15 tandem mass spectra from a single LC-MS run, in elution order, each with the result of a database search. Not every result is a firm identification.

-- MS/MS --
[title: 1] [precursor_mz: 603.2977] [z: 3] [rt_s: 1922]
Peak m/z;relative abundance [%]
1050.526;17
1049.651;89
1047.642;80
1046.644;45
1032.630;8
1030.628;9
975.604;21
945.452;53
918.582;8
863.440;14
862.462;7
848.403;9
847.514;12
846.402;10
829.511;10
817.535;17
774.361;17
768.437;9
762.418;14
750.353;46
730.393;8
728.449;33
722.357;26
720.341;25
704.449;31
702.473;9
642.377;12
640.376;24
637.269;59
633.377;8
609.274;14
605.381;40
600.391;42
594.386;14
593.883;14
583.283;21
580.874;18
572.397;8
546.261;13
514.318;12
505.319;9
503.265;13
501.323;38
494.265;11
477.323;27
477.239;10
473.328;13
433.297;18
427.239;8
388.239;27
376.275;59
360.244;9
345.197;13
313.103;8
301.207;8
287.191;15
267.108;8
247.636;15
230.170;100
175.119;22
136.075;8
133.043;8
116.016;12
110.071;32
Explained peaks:
| m/z | ion |
|---|---|
| 175.119 | y1 |
| 583.283 | y5 |
| 720.341 | y6 |
| 848.403 | y7 |
| 945.452 | y8 |
| 477.239 | b2 |
| 637.269 | b3 |
| 750.353 | b4 |
| 863.440 | b5 |
| 609.274 | a3 |
| 722.357 | a4 |
| 110.071 | imm. H |
| 133.043 | imm. C(cam) |
| 136.075 | imm. Y |
| 230.170 | cleaved tag |
Peptide: (tmt)-SC(cam)C(cam)LIPQHSGTYR (99%)
Probably co-isolated: (tmt)-GTLVQTK(tmt)/2 at m/z 602.89, with y1 376.275, b2 388.239, y2 477.323, b3 501.323, b4 600.391, y3 605.381, y4 704.449, b5 728.449, y5 817.535, y6 918.582

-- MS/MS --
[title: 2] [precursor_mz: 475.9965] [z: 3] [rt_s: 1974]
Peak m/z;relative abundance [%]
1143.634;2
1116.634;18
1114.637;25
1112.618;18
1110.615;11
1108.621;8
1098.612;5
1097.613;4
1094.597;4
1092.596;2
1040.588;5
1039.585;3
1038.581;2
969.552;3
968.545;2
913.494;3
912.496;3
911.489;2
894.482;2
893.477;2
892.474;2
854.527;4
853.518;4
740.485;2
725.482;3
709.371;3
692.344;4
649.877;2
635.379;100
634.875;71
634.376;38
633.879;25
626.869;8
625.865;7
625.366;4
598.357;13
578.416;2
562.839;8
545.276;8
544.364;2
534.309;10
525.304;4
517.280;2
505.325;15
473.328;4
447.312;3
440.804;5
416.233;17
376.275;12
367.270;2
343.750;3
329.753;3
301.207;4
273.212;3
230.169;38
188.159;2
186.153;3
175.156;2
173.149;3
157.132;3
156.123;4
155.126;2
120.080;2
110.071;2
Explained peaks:
| m/z | ion |
|---|---|
| 376.275 | y1 |
| 473.328 | y2 |
| 544.364 | y3 |
| 740.485 | y5 |
| 343.750 | b2²⁺ |
| 230.169 | cleaved tag |
Peptide: (tmt)-K(tmt)VPVAPK(tmt) (90%)

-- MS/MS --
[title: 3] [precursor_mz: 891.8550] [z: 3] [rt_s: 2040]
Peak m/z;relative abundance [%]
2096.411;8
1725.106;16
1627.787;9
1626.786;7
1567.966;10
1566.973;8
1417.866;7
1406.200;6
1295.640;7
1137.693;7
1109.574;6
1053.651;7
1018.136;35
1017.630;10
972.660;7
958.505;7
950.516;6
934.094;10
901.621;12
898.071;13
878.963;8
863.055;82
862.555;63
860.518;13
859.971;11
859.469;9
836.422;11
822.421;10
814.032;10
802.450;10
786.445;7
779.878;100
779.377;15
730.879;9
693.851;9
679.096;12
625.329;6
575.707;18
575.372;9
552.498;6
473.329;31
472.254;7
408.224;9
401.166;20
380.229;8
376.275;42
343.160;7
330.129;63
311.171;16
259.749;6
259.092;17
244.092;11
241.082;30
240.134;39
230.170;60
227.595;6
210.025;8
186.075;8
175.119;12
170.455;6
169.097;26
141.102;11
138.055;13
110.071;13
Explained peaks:
| m/z | ion |
|---|---|
| 376.275 | y1 |
| 901.621 | y4 |
| 972.660 | y5 |
| 814.032 | y9²⁺ |
| 862.555 | y10²⁺ |
| 898.071 | y11²⁺ |
| 1017.630 | y14²⁺ |
| 259.092 | b2 |
| 330.129 | b3 |
| 401.166 | b4 |
| 241.082 | b2-H2O |
| 240.134 | int AAP |
| 311.171 | int AAPA |
| 408.224 | int PAAPA |
| 230.170 | cleaved tag |
| 863.055 | y10²⁺+i |
Peptide: (ac)-SEAAPAAPAAAPPAEK(tmt)APAK(tmt)K(tmt) (99%)

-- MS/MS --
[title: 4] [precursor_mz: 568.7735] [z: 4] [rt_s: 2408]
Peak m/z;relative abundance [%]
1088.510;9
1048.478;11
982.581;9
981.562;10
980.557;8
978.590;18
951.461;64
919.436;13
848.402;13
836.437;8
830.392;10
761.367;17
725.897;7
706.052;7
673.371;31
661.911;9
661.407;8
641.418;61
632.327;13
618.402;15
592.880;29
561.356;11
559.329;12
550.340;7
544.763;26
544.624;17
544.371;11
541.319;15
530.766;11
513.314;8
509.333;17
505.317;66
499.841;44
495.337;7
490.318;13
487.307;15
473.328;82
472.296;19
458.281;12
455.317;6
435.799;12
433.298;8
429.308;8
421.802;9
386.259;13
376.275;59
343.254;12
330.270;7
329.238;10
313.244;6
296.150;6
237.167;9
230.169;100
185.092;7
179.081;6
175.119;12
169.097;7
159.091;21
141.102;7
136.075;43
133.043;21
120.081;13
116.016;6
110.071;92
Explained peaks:
| m/z | ion |
|---|---|
| 376.275 | y1 |
| 505.317 | y2 |
| 618.402 | y3 |
| 343.254 | b1 |
| 472.296 | b2 |
| 632.327 | b3 |
| 761.367 | b4 |
| 848.402 | b5 |
| 919.436 | b6 |
| 1048.478 | b7 |
| 487.307 | y2-H2O |
| 830.392 | b5-H2O |
| 133.043 | imm. C(cam) |
| 230.169 | cleaved tag |
Peptide: (tmt)-IEC(cam)ESAETTEDC(cam)IEK(tmt) (99%)

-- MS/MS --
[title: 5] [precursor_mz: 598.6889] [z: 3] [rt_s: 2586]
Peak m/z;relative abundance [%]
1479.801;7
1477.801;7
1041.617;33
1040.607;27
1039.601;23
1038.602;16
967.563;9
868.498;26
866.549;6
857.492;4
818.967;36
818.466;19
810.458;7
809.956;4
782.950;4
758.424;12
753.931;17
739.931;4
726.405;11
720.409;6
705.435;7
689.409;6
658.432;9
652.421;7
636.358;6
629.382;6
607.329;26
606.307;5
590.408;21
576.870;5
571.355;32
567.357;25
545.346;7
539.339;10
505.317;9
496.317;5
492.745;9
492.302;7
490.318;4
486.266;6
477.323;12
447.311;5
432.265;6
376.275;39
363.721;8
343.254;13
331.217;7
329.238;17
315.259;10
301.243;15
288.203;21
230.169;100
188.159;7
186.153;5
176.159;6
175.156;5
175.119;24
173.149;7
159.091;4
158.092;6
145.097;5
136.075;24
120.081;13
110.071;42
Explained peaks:
| m/z | ion |
|---|---|
| 175.119 | y1 |
| 288.203 | y2 |
| 726.405 | y10²⁺ |
| 343.254 | b1 |
| 629.382 | b4 |
| 758.424 | b5 |
| 857.492 | b6 |
| 689.409 | b8²⁺ |
| 753.931 | b9²⁺ |
| 158.092 | y1-NH3 |
| 315.259 | a1 |
| 136.075 | imm. Y |
| 230.169 | cleaved tag |
Peptide: (tmt)-LTQGEVYK(tmt)ELR (99%)

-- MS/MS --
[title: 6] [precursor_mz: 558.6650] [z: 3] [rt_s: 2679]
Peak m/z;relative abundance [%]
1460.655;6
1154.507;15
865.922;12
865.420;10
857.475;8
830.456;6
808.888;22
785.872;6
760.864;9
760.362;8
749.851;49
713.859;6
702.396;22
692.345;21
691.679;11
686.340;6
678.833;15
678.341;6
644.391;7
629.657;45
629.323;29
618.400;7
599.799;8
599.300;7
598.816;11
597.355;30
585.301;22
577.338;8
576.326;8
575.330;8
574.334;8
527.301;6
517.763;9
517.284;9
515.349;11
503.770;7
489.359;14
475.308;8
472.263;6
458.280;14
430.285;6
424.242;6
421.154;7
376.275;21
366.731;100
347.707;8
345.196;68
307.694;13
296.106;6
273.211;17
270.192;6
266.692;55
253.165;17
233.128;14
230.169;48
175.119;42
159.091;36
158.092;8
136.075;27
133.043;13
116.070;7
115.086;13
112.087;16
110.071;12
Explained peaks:
| m/z | ion |
|---|---|
| 376.275 | y1 |
| 489.359 | y2 |
| 618.400 | y3 |
| 430.285 | b2 |
| 574.334 | b4 |
| 702.396 | b5 |
| 230.169 | cleaved tag |
Peptide: (tmt)-LSSGQISGPEIK(tmt) (90%)

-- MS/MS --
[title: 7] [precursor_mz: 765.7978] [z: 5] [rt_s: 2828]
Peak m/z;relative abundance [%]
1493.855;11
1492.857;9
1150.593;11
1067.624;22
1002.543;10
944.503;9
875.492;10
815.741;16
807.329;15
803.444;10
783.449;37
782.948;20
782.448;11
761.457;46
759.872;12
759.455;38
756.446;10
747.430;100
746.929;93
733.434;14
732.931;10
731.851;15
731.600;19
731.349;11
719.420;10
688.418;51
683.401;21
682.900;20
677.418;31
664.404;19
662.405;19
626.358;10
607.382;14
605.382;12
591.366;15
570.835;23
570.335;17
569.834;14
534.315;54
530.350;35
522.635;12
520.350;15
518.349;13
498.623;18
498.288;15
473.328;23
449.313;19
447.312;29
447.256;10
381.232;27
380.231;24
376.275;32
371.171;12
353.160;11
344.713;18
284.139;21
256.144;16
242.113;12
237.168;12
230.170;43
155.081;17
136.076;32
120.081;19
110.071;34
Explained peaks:
| m/z | ion |
|---|---|
| 376.275 | y1 |
| 473.328 | y2 |
| 237.168 | y2²⁺ |
| 530.350 | y3 |
| 677.418 | y4 |
| 756.446 | b6 |
| 447.256 | b7²⁺ |
| 815.741 | b18³⁺ |
| 875.492 | b7-H2O |
| 110.071 | imm. H |
| 120.081 | imm. F |
| 136.076 | imm. Y |
| 230.170 | cleaved tag |
Peptide: (tmt)-TLTPGGHAEHDGQPYC(cam)HK(tmt)PC(cam)YGILFGPK(tmt) (90%)

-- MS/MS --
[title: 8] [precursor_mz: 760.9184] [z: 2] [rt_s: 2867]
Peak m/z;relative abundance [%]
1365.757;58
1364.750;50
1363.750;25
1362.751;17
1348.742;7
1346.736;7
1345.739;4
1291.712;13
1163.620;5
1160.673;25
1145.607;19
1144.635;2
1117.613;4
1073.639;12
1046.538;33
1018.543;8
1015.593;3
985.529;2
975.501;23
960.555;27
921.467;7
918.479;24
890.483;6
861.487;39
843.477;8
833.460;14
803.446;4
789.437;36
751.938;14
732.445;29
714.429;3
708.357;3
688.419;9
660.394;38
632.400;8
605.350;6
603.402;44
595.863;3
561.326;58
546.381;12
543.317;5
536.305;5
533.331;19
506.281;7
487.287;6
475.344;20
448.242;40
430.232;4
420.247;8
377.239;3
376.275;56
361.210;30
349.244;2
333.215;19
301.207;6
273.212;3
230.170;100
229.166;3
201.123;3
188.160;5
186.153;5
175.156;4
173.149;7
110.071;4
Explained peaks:
| m/z | ion |
|---|---|
| 376.275 | y1 |
| 536.305 | y2 |
| 708.357 | y4 |
| 921.467 | y7 |
| 301.207 | b1 |
| 487.287 | b2 |
| 985.529 | b8 |
| 273.212 | a1 |
| 230.170 | cleaved tag |
Peptide: (tmt)-AWIGGVGDC(cam)K(tmt) (90%)

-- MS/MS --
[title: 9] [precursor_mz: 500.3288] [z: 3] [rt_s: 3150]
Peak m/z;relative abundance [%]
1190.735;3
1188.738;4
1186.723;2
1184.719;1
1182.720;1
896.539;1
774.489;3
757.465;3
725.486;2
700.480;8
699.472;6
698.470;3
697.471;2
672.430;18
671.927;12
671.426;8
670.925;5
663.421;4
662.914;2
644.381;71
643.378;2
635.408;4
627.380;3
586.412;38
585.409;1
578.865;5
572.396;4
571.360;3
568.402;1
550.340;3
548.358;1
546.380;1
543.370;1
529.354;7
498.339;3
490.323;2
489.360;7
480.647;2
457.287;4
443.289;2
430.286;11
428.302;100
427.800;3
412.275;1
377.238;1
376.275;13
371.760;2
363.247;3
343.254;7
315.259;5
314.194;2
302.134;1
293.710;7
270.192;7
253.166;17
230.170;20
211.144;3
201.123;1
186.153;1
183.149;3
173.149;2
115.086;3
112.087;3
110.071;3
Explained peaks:
| m/z | ion |
|---|---|
| 376.275 | y1 |
| 489.360 | y2 |
| 586.412 | y3 |
| 293.710 | y3²⁺ |
| 371.760 | y4²⁺ |
| 428.302 | y5²⁺ |
| 578.865 | y8²⁺ |
| 343.254 | b1 |
| 430.286 | b2 |
| 529.354 | b3 |
| 644.381 | b4 |
| 757.465 | b5 |
| 457.287 | b6²⁺ |
| 568.402 | y3-H2O |
| 725.486 | y4-NH3 |
| 363.247 | y4-NH3²⁺ |
| 412.275 | b2-H2O |
| 896.539 | b6-NH3 |
| 315.259 | a1 |
| 183.149 | int PL-CO |
| 211.144 | int PL |
| 270.192 | int LR |
| 302.134 | int SVD |
| 112.087 | imm. R-NH3 |
| 230.170 | cleaved tag |
Peptide: (tmt)-LSVDLRPLK(tmt) (99%)

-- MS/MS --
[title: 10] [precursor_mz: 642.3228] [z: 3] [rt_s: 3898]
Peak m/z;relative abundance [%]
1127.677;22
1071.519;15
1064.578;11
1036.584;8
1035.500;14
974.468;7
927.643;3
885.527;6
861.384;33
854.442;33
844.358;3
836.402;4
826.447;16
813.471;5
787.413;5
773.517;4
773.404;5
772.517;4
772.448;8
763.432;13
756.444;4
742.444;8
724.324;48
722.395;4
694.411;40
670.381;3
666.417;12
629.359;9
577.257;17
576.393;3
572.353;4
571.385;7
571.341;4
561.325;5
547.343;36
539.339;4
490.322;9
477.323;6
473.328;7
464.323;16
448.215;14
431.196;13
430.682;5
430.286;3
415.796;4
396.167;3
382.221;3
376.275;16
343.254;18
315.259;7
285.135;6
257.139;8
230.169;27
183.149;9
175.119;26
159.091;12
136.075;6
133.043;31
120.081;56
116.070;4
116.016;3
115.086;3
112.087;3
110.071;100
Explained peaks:
| m/z | ion |
|---|---|
| 175.119 | y1 |
| 448.215 | y4 |
| 577.257 | y5 |
| 724.324 | y6 |
| 861.384 | y7 |
| 431.196 | y7²⁺ |
| 974.468 | y8 |
| 1071.519 | y9 |
| 343.254 | b1 |
| 490.322 | b2 |
| 547.343 | b3 |
| 694.411 | b4 |
| 854.442 | b5 |
| 1064.578 | b7 |
| 844.358 | y7-NH3 |
| 315.259 | a1 |
| 666.417 | a4 |
| 826.447 | a5 |
| 1036.584 | a7 |
| 257.139 | int HF-CO |
| 285.135 | int HF |
| 110.071 | imm. H |
| 112.087 | imm. R-NH3 |
| 120.081 | imm. F |
| 133.043 | imm. C(cam) |
| 230.169 | cleaved tag |
Peptide: (tmt)-LFGFC(cam)PLHFEGSER (99%)

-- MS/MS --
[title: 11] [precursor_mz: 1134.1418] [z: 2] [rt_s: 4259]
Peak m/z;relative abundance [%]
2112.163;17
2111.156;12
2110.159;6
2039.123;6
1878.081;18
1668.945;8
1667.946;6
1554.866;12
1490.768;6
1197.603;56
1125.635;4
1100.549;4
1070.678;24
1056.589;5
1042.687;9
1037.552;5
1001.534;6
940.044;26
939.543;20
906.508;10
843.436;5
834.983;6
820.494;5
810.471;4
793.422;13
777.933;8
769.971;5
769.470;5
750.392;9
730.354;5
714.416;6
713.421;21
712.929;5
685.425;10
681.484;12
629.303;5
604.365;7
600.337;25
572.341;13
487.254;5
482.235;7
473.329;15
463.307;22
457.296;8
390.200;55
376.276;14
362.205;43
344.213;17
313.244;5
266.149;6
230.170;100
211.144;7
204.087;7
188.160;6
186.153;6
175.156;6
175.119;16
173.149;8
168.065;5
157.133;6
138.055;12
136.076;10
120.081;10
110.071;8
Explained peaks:
| m/z | ion |
|---|---|
| 175.119 | y1 |
| 482.235 | y4 |
| 629.303 | y5 |
| 730.354 | y6 |
| 843.436 | y7 |
| 1100.549 | y9 |
| 1197.603 | y10 |
| 1554.866 | y11 |
| 777.933 | y11²⁺ |
| 1667.946 | y12 |
| 1878.081 | y14 |
| 939.543 | y14²⁺ |
| 390.200 | b1 |
| 487.254 | b2 |
| 600.337 | b3 |
| 713.421 | b4 |
| 1070.678 | b5 |
| 712.929 | b8²⁺ |
| 769.470 | b9²⁺ |
| 362.205 | a1 |
| 572.341 | a3 |
| 685.425 | a4 |
| 1042.687 | a5 |
| 1125.635 | parent-NH3²⁺ |
| 211.144 | int PL |
| 681.484 | int PLLK(tmt) |
| 120.081 | imm. F |
| 136.076 | imm. Y |
| 230.170 | cleaved tag |
| 769.971 | b9²⁺+i |
| 940.044 | y14²⁺+i |
| 1668.945 | y12+i |
Peptide: (tmt)-C(cam)PLLK(tmt)PWALTFSYGR (99%)

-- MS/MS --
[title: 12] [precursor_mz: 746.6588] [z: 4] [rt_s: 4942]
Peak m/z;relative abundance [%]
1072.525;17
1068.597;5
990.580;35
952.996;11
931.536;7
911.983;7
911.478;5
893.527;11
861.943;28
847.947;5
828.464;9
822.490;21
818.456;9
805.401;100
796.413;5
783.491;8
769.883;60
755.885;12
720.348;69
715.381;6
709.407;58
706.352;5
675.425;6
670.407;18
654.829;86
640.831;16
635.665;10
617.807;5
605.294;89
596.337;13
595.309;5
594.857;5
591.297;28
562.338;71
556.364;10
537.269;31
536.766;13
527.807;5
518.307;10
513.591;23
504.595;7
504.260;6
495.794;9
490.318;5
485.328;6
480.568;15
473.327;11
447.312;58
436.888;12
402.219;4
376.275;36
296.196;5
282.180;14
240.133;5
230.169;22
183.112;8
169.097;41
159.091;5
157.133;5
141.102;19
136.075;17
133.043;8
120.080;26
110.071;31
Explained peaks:
| m/z | ion |
|---|---|
| 376.275 | y1 |
| 447.312 | y2 |
| 562.338 | y3 |
| 709.407 | y4 |
| 822.490 | y5 |
| 893.527 | y6 |
| 990.580 | y7 |
| 495.794 | y7²⁺ |
| 402.219 | b2 |
| 796.413 | b6 |
| 1072.525 | b8 |
| 536.766 | b8²⁺ |
| 605.294 | b9²⁺ |
| 654.829 | b10²⁺ |
| 436.888 | b10³⁺ |
| 720.348 | b11²⁺ |
| 480.568 | b11³⁺ |
| 769.883 | b12²⁺ |
| 513.591 | b12³⁺ |
| 805.401 | b13²⁺ |
| 537.269 | b13³⁺ |
| 861.943 | b14²⁺ |
| 911.478 | b15²⁺ |
| 952.996 | b16-H2O²⁺ |
| 141.102 | int AP-CO |
| 169.097 | int AP |
| 240.133 | int APA |
| 282.180 | int PAL |
| 110.071 | imm. H |
| 120.080 | imm. F |
| 230.169 | cleaved tag |
| 911.983 | b15²⁺+i |
Peptide: (tmt)-GDLSGHFEHVMVALVTAPALFDAK(tmt) (99%)

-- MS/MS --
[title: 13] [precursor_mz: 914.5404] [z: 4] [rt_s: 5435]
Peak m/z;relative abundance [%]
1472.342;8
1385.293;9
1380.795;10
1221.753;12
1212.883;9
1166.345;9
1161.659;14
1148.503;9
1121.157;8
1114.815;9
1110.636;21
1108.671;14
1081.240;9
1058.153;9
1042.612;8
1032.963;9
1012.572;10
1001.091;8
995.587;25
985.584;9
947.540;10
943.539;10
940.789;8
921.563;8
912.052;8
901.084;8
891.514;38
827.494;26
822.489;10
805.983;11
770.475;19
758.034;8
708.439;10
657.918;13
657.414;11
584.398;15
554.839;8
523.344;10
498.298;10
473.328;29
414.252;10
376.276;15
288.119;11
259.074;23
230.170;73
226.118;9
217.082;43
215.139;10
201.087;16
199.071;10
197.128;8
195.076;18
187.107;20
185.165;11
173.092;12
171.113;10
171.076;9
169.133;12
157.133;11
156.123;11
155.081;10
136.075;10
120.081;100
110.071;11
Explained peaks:
| m/z | ion |
|---|---|
| 376.276 | y1 |
| 473.328 | y2 |
| 891.514 | y12²⁺ |
| 1012.572 | y14²⁺ |
| 1110.636 | y16²⁺ |
| 584.398 | b3 |
| 770.475 | b4 |
| 827.494 | b5 |
| 995.587 | b7 |
| 1108.671 | b8 |
| 1221.753 | b9 |
| 226.118 | int GPA |
| 120.081 | imm. F |
| 136.075 | imm. Y |
| 230.170 | cleaved tag |
Peptide: (tmt)-QLLWGPALLITPVLEPGK(tmt)TEVTGYFPK(tmt) (90%)

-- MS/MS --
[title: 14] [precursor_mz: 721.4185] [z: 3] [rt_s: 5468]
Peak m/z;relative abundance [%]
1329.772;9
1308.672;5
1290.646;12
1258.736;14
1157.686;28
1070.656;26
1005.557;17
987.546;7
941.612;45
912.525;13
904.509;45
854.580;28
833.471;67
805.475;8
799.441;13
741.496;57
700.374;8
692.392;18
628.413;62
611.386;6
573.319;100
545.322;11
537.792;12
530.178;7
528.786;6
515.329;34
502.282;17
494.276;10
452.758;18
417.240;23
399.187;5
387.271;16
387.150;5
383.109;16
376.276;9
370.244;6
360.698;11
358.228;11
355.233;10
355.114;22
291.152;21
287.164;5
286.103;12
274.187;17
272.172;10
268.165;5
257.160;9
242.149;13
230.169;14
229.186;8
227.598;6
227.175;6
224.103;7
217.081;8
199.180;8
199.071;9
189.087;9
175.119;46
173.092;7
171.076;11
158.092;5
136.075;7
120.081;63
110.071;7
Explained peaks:
| m/z | ion |
|---|---|
| 175.119 | y1 |
| 274.187 | y2 |
| 387.271 | y3 |
| 515.329 | y4 |
| 628.413 | y5 |
| 741.496 | y6 |
| 854.580 | y7 |
| 941.612 | y8 |
| 1070.656 | y9 |
| 1157.686 | y10 |
| 1258.736 | y11 |
| 1329.772 | y12 |
| 358.228 | b1 |
| 502.282 | b3 |
| 573.319 | b4 |
| 833.471 | b6 |
| 904.509 | b7 |
| 1005.557 | b8 |
| 1308.672 | b11 |
| 158.092 | y1-NH3 |
| 257.160 | y2-NH3 |
| 370.244 | y3-NH3 |
| 611.386 | y5-NH3 |
| 987.546 | b8-H2O |
| 1290.646 | b11-H2O |
| 545.322 | a4 |
| 805.475 | a6 |
| 171.076 | int TS-H2O |
| 173.092 | int AT |
| 189.087 | int TS |
| 199.071 | int SE-H2O |
| 199.180 | int LI-CO |
| 217.081 | int SE |
| 227.175 | int LI |
| 242.149 | int LQ |
| 355.233 | int ILQ |
| 120.081 | imm. F |
| 230.169 | cleaved tag |
Peptide: (tmt)-QSGAFLATSESLILQLVR (99%)

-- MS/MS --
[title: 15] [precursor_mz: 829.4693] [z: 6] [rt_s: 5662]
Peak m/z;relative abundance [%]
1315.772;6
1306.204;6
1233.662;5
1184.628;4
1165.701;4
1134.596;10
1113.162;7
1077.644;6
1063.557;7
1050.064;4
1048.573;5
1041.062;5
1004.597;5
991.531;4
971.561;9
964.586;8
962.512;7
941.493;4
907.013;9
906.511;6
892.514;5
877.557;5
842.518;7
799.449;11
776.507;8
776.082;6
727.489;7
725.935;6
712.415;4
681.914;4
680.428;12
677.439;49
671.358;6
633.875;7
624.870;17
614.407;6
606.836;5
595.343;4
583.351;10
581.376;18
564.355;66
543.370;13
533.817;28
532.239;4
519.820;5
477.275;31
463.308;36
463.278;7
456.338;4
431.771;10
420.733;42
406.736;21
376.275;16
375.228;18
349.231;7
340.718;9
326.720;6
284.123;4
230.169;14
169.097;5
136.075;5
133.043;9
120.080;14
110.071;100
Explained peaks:
| m/z | ion |
|---|---|
| 376.275 | y1 |
| 463.308 | y2 |
| 564.355 | y3 |
| 677.439 | y4 |
| 776.507 | y5 |
| 877.557 | y6 |
| 964.586 | y7 |
| 1077.644 | y16²⁺ |
| 1113.162 | y17²⁺ |
| 456.338 | b2 |
| 543.370 | b3 |
| 680.428 | b4 |
| 340.718 | b4²⁺ |
| 420.733 | b5²⁺ |
| 477.275 | b6²⁺ |
| 533.817 | b7²⁺ |
| 1165.701 | b8 |
| 583.351 | b8²⁺ |
| 633.875 | b9²⁺ |
| 725.935 | b11²⁺ |
| 906.511 | b14²⁺ |
| 624.870 | b9-H2O²⁺ |
| 169.097 | int PA |
| 284.123 | int PAD |
| 532.239 | int PADFT |
| 110.071 | imm. H |
| 120.080 | imm. F |
| 133.043 | imm. C(cam) |
| 230.169 | cleaved tag |
| 907.013 | b14²⁺+i |
Peptide: (tmt)-LLSHC(cam)LLVTLASHHPADFTPAVHASLDK(tmt)FLASVSTVLTSK(tmt) (45%) / (tmt)-LLSHC(cam)LLVTLASHHPADFTPAVHASLDK(tmt)FIASVSTVLTSK(tmt) (45%)
The I/L forms fit the peaks equally well.
Probably co-isolated: (tmt)-AVLTIDETGTEAAAATVLQVATYSMPPIVR/4 at m/z 830.20, with y5 581.376, b4 614.407, y6 712.415, b5 727.489, y7 799.449, b6 842.518, y8 962.512, b7 971.561, y9 1063.557, y10 1134.596, y11 1233.662

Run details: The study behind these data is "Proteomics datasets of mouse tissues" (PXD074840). organism=Mus musculus. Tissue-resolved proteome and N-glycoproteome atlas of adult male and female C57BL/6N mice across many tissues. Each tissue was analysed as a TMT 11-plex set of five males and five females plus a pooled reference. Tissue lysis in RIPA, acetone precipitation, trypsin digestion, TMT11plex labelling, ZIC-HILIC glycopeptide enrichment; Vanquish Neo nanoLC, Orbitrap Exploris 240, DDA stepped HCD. Sample conditions: strain: C57BL/6N; sex: male and female mixed in TMT set. Enzymatic digestion was performed using trypsin. Fragmentation: HCD; instrument: Orbitrap Exploris 240.